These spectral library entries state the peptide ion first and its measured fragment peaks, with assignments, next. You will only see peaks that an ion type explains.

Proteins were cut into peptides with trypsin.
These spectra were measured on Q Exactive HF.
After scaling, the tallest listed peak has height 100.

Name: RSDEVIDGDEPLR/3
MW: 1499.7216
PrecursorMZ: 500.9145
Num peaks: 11
175.1190 48 y1
183.1487 26 internal-PL-CO
211.1433 15 internal-PL
359.1674 35 b3
385.2539 59 y3
488.2053 100 b4
514.2985 31 y4
559.2781 19 a5
587.2776 60 b5
686.3422 20 y6
801.3679 30 y7
Confidence: 0.99

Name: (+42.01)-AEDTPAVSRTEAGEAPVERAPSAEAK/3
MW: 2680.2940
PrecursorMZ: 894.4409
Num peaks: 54
129.1023 77 y1-H2O
130.0864 52 y1-NH3
141.1020 6 internal-PA-CO
147.1128 57 y1
169.0973 13 internal-PA
173.0926 7 internal-EA-CO
189.0876 10 internal-DT-CO
199.0713 9 internal-DT-H2O
200.1394 22 y2-H2O
201.0870 9 internal-EA
201.1225 6 y2-NH3
217.0819 24 internal-DT
218.1499 100 y2
227.0655 31 internal-ED-H2O
243.0974 55 b2
245.0765 83 internal-ED
258.1096 9 internal-EAG
268.1657 7 internal-PAV
328.1148 21 internal-EDT-H2O
329.1825 18 y3-H2O
330.1301 10 a3
346.1244 12 internal-EDT
347.1916 7 y3
358.1244 74 b3
385.1726 7 internal-DTPA
418.2297 6 y4
441.1601 10 b4-H2O
459.1735 40 b4
505.2605 8 y5
577.8123 24 y11(2+)
602.3130 13 y6
613.3317 25 y12(2+)
627.2702 6 b6
673.3483 10 y7
775.3938 15 y23(3+)
812.4150 11 y8-NH3
829.4439 10 y8
958.4868 6 y9
969.4545 6 b9
978.4909 6 y19(2+)
1057.5608 6 y10
1063.5503 7 y21(2+)
1103.0610 6 y22-H2O(2+)
1103.5576 10 y22-NH3(2+)
1112.0739 68 y22(2+)
1154.6107 55 y11
1162.5958 13 y23(2+)
1199.5632 7 b11
1225.6416 16 y12
1232.5963 25 b24(2+)
1268.0970 8 b25(2+)
1428.6541 7 a14
1456.6428 21 b14
1527.6720 11 b15
Confidence: 0.99

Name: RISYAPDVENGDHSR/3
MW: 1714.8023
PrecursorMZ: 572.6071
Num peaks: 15
127.0866 9 b2-NH3(2+)
136.0758 38 imm(Y)
175.1186 43 y1
262.1511 14 y2
312.1541 9 internal-PDV
399.2092 56 y3
492.2934 17 a4
502.2741 10 b4-H2O
520.2859 22 b4
591.3259 78 b5
668.2812 11 y6-NH3
685.3043 43 y6
786.3771 12 b7-NH3
803.4020 100 b7
814.3416 17 y7
Confidence: 0.99

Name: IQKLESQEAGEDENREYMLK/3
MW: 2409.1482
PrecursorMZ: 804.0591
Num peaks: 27
129.0666 5 internal-AG
129.1022 100 y1-H2O
129.1123 9 imm(R)
130.0863 21 y1-NH3
136.0754 28 imm(Y)
147.1130 31 y1
201.0866 6 internal-EA
214.1554 6 a2
215.1384 10 internal-LE-CO
216.0983 17 internal-SQ
225.1240 16 b2-NH3
242.1500 29 b2
243.1324 10 internal-LE
260.1962 26 y2
345.1408 12 internal-ESQ
353.2177 14 b3-NH3
370.2428 7 b3
391.2394 8 y3
465.3224 7 b4-H2O
483.3268 14 b4
554.3021 7 y4
683.3340 5 y5
1082.5388 7 y8
1197.5377 7 y9
1383.6199 11 y11
1454.6624 16 y12
1583.6726 11 y13
Confidence: 0.99

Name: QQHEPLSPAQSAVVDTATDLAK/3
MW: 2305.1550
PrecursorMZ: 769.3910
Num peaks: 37
129.1023 100 y1-H2O
130.0865 14 y1-NH3
141.1024 24 internal-PA-CO
147.1126 25 y1
159.0769 14 internal-SA
169.0970 44 internal-PA
185.0925 11 internal-SP
218.1493 24 y2
227.1015 13 internal-EP
249.0980 28 internal-HE-H2O
267.1097 15 internal-HE
270.1073 21 internal-DTA-H2O
288.1190 13 internal-DTA
297.1553 63 internal-PAQ
331.2332 21 y3
384.1871 27 internal-SPAQ
389.1683 13 internal-DTAT
446.2585 27 y4
485.7484 11 b9-H2O(2+)
505.2132 29 b4-H2O
506.1994 51 b4-NH3
523.2227 39 b4
547.3059 22 y5
593.7796 13 b11-NH3(2+)
603.2529 18 b5-NH3
618.3470 28 y6
715.3528 14 b6-H2O
716.3412 17 b6-NH3
719.3926 32 y7
733.3662 21 b6
802.3825 38 b7-H2O
803.3757 32 b7-NH3
820.3878 38 b7
834.4155 51 y8
933.4973 67 y9
988.4849 18 b9
1032.5475 35 y10
Confidence: 0.99

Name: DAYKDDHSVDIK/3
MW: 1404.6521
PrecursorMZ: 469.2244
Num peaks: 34
129.1023 96 y1-H2O
130.0864 49 y1-NH3
136.0757 100 imm(Y)
147.1127 65 y1
159.0764 57 a2
159.1128 12 internal-SV-CO
187.0715 13 b2
187.1076 8 internal-SV
207.1122 9 internal-AY-CO
225.0978 8 internal-HS
235.1081 2 internal-AY
242.1864 7 y2-H2O
244.1279 5 internal-KD
253.0922 10 internal-DH
260.1968 53 y2
292.1647 7 internal-YK
302.1340 11 internal-SVD
322.1153 4 internal-DHS-H2O
340.1245 4 internal-DHS
359.1571 4 internal-KDD
368.1184 5 internal-DDH
375.2238 6 y3
423.1755 4 b7(2+)
439.1943 12 internal-DHSV
455.1510 3 internal-DDHS
474.2923 4 y4
496.2135 4 internal-KDDH
561.3214 8 y5
593.2523 5 b5
690.2606 3 b6-H2O
698.3781 3 y6
708.2788 5 b6
813.4156 3 y7
928.4296 4 y8
Confidence: 0.99